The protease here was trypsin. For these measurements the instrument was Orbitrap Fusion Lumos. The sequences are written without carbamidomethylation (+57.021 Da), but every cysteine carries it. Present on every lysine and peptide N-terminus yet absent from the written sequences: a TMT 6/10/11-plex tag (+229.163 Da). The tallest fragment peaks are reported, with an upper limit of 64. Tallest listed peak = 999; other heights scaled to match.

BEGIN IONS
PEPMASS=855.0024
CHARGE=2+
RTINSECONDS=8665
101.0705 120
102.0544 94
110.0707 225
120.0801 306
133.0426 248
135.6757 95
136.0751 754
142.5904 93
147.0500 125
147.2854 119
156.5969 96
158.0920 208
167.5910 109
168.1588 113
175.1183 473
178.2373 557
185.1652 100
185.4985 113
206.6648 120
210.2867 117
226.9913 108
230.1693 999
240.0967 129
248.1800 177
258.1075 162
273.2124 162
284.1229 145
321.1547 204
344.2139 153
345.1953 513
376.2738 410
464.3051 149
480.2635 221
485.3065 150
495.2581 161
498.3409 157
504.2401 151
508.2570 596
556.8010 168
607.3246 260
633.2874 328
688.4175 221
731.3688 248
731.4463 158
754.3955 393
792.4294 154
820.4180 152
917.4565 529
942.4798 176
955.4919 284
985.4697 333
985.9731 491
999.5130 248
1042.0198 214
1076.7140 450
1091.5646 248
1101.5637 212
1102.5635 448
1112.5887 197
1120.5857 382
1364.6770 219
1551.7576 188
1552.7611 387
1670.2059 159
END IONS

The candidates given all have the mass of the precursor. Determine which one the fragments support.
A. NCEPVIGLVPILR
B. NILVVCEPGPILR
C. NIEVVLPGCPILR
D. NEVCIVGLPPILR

Select A (NCEPVIGLVPILR). The b and y ion matches total 9 for A, 3 for B, 3 for C and 3 for D.

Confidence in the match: confident, 99%
Identified fragments: 175.1183 -> y1, 498.3409 -> y4, 1076.7140 -> y10, 344.2139 -> b1, 504.2401 -> b2, 633.2874 -> b3, 942.4798 -> b6, 999.5130 -> b7, 1112.5887 -> b8, 158.0920 -> y1-17, 102.0544 -> immonium E, 133.0426 -> immonium C(cam), 230.1693 -> intact tag